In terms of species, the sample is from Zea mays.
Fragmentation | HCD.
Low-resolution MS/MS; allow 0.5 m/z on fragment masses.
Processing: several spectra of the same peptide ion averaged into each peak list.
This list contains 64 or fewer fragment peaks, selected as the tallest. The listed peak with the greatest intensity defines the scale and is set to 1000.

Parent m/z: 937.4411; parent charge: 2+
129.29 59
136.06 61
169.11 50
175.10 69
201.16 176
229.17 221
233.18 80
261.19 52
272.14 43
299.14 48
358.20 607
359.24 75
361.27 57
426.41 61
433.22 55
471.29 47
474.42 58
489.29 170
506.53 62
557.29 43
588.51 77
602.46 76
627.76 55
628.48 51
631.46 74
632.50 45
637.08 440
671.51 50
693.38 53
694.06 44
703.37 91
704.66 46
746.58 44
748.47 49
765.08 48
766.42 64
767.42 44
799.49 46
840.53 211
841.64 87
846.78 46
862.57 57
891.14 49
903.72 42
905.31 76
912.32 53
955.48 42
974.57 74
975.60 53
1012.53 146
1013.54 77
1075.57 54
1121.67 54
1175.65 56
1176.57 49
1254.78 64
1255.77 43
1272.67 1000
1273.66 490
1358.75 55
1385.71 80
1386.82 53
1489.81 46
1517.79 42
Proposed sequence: DLEMLPYGDHTQIGER (prob. 0.99)
PTMs: none
Elemental formula: C80H124N22O28S
Calculated mass: 1872.8676 Da
Explained intensity: 70%
Order taken from the database: D1-L2, T11-Q12, G14-E15
Interpreted peaks: y1 = 175.10 | y3 = 361.27 | y4 = 474.42 | y6 = 703.37 | y7 = 840.53 | y8 = 955.48 | y9 = 1012.53 | y10 = 1175.65 | y10^2 = 588.51 | y11 = 1272.67 | y12 = 1385.71 | y12^2 = 693.38 | b2 = 229.17 | b3 = 358.20 | b4 = 489.29 | b7 = 862.57 | b4-H2O = 471.29 | a2 = 201.16 | a6 = 671.51 | y11^2 or b11^2 = 637.08 | imm. Y = 136.06 | b3 iso1 = 359.24 | y7 iso1 = 841.64 | y9 iso1 = 1013.54 | y10 iso1 = 1176.57 | y11 iso1 = 1273.66 | y12 iso1 = 1386.82